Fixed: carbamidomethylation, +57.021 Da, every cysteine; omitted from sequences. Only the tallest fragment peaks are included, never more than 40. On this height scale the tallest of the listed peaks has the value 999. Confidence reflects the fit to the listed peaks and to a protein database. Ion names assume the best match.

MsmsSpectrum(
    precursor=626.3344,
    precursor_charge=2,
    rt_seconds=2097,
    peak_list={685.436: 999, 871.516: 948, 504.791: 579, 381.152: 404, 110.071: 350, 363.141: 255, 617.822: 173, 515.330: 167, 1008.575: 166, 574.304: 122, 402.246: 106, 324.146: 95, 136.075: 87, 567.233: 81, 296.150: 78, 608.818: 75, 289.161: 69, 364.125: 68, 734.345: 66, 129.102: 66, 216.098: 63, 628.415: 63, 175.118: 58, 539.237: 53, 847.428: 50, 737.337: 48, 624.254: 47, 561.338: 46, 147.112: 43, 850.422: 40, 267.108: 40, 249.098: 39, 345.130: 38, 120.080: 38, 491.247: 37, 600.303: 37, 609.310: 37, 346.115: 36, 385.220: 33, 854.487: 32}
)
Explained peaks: y1 = 175.12, y3 = 289.16, y4 = 402.25, y5 = 515.33, y6 = 628.42, y7 = 685.44, y8 = 871.52, y9 = 1008.58, y9^2+ = 504.79, b3 = 381.15, b4 = 567.23, b5 = 624.25, b6 = 737.34, b7 = 850.42, y4-NH3 = 385.22, y8-NH3 = 854.49, b3-H2O = 363.14, b3-NH3 = 364.13, a2 = 216.10, a4 = 539.24, parent-NH3^2+ = 617.82, int(EH-H2O) = 249.10, int(EH) = 267.11, int(HW-CO) = 296.15, int(HW) = 324.15, imm H = 110.07
Rank 1: NEHWGILLGGR
Estimated probability: 99%
Formula: C56H86N18O15 | Precursor mass error: +1.8 ppm | Matched intensity: 87% | Cleavages seen: 8 of 10 | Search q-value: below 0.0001 | Observed mass: 1250.654 Da

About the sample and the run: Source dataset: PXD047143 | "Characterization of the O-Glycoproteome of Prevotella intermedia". The sample under study is from Prevotella intermedia ATCC 25611 = DSM 20706. Sample details: strain: ATCC 25611. Cleavage enzyme: trypsin. Recorded on Orbitrap Fusion Lumos.